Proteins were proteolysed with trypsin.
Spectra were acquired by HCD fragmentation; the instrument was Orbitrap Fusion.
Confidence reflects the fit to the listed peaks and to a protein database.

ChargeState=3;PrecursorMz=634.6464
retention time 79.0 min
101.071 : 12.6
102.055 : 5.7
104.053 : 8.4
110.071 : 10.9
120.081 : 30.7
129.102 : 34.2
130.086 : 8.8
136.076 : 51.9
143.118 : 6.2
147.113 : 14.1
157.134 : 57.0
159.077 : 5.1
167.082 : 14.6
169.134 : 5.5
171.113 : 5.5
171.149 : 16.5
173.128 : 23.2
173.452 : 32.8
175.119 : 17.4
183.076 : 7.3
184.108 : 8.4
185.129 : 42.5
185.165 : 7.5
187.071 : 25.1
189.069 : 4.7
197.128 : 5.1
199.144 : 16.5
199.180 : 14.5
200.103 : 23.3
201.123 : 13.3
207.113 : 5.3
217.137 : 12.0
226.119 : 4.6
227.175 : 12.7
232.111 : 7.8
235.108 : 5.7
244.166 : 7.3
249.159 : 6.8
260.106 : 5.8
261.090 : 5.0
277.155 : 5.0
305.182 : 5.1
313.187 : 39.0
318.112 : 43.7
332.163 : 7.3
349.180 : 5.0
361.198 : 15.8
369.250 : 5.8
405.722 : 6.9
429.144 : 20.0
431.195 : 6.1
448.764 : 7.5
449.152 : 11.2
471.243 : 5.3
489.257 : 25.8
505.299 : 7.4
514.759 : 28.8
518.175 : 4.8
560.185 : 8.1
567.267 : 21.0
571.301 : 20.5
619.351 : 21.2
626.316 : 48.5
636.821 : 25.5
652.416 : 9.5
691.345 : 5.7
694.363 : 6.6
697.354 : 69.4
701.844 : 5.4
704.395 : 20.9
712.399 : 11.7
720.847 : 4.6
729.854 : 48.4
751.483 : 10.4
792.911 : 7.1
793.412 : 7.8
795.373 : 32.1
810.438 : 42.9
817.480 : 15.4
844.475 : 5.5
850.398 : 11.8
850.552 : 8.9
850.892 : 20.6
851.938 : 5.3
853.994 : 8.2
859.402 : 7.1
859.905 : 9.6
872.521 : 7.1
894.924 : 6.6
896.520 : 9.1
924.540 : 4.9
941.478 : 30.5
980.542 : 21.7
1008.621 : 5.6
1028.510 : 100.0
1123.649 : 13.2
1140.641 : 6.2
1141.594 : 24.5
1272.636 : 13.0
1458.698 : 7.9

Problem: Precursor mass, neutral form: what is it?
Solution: A neutral mass of 1900.917 Da follows from (m/z − 1.00728) × 3.

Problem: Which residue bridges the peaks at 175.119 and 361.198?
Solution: Taking the difference yields 186.079, in agreement with tryptophan (W), residue mass 186.079.

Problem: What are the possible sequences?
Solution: LAQMGEMISMIAHQWR (confident, 99%)

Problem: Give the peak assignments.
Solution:
- 1028.510: y8
- 697.354: y5
- 157.134: a2
- 626.316: y4
- 729.854: y12++
- 318.112: int. MGE
- 810.438: y6
- 185.129: b2
- 313.187: b3
- 795.373: y13++
- 941.478: y7
- 514.759: y8++
- 489.257: y3
- 636.821: y10++
- 187.071: int. GE
- 1141.594: y9
- 200.103: int. AQ
- 173.128: int. IS-CO
- 850.892: y14-NH3++
- 571.301: y9++
- 175.119: y1
- 361.198: y2
- 201.123: int. IS
- 1272.636: y10
- 101.071: imm. Q
- 850.398: y14-H2O++
- 449.152: int. MGEM
- 110.071: imm. H
- 859.905: y14++ 13C
- 104.053: imm. M
- 1458.698: y12
- 793.412: y6-NH3
- 232.111: int. QM-CO
- 332.163: int. MIS
- 859.402: y14++
- 405.722: y6++
- 894.924: y15++
- 431.195: int. GEMI
- 260.106: int. QM
- 102.055: imm. E
- 471.243: y7++
- 159.077: int. GE-CO
- 261.090: int. EM
- 349.180: y5++
- 189.069: int. MG
- 720.847: y12-H2O++

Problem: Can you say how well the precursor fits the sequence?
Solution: Error in ppm: +3.3 (calculated m/z 634.6443).

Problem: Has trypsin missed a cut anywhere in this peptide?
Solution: None.

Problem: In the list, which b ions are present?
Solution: b2 and b3.